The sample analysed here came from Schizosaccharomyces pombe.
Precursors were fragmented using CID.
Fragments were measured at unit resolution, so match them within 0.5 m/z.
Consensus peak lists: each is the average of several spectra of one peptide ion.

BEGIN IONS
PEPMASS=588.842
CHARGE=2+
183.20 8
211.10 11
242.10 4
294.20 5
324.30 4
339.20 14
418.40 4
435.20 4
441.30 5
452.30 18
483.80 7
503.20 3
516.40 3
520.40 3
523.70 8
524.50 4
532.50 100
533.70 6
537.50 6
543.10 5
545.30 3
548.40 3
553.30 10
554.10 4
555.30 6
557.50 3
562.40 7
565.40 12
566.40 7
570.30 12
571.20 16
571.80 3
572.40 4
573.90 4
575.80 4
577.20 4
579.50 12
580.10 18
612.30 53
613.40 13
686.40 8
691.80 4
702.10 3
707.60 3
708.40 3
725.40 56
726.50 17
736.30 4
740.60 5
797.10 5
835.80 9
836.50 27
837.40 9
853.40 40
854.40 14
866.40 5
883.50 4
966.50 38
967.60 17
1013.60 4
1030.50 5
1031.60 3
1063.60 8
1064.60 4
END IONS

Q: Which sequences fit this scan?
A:
1) LPIQLGNFFK [99%]

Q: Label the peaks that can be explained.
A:
m/z 532.50: y9^2
m/z 725.40: y6
m/z 612.30: y5
m/z 853.40: y7
m/z 966.50: y8
m/z 836.50: y7-NH3
m/z 580.10: prec-H2O^2
m/z 452.30: b4
m/z 726.50: y6 M+1
m/z 967.60: y8 M+1
m/z 854.40: y7 M+1
m/z 613.40: y5 M+1
m/z 565.40: b5
m/z 211.10: b2
m/z 837.40: y7-NH3 M+1
m/z 183.20: a2
m/z 1063.60: y9
m/z 483.80: y8^2
m/z 555.30: y4
m/z 441.30: y3
m/z 294.20: y2
m/z 866.40: b8-NH3
m/z 1030.50: b9
m/z 1013.60: b9-NH3
m/z 324.30: b3
m/z 1064.60: y9 M+1
m/z 883.50: b8
m/z 736.30: b7
m/z 435.20: b4-NH3
m/z 548.40: b5-NH3
m/z 1031.60: b9 M+1